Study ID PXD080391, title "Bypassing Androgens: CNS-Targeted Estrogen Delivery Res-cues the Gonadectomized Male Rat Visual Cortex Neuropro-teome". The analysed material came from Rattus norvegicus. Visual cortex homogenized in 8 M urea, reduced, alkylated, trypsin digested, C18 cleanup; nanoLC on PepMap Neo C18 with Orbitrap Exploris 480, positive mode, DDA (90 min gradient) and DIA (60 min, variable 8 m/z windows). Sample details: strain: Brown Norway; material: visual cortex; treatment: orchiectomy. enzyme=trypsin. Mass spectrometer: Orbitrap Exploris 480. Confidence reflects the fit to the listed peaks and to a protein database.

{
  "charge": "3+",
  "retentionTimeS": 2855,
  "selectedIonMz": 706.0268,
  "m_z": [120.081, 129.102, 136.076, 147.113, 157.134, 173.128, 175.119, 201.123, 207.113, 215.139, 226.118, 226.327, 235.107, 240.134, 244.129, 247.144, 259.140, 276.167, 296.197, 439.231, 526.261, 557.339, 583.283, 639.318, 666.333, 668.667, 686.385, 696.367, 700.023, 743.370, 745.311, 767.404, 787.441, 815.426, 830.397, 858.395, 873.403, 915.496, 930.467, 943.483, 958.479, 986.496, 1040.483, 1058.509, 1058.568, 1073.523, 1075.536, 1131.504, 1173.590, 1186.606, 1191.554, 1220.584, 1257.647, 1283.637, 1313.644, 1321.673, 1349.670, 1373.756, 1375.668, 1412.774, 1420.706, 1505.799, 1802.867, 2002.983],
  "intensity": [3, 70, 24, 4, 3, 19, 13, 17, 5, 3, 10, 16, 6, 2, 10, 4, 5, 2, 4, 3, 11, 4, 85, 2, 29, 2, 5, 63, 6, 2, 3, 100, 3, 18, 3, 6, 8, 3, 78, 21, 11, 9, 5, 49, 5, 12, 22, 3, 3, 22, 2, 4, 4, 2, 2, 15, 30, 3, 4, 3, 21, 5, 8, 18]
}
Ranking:
1. LSISREEQDKYAIGSYTR (very high, 99%)
Mods: none
Molecular formula: C91H146N26O32
Backbone bonds with an ion: 16 of 17
Taxon: Rattus norvegicus
Neutral mass: 2115.059 Da
Marked peaks: 136.076 (Y immonium), 173.128 (a2), 175.119 (y1), 201.123 (b2), 207.113 (int. YA-CO), 235.107 (int. YA), 244.129 (int. DK), 259.140 (y2-NH3), 276.167 (y2), 296.197 (b3-H2O), 439.231 (y3), 526.261 (y4), 557.339 (b5), 583.283 (y5), 639.318 (y16+++), 666.333 (b11-H2O++), 686.385 (b6), 696.367 (y6), 700.023 (prec-H2O+++), 767.404 (y7), 815.426 (b7), 915.496 (a8), 930.467 (y8), 943.483 (b8), 958.479 (y16++), 1058.509 (b9), 1058.568 (y9), 1173.590 (y10), 1186.606 (b10), 1283.637 (y11-H2O), 1321.673 (a11), 1349.670 (b11), 1420.706 (b12), 1802.867 (y15), 2002.983 (y17)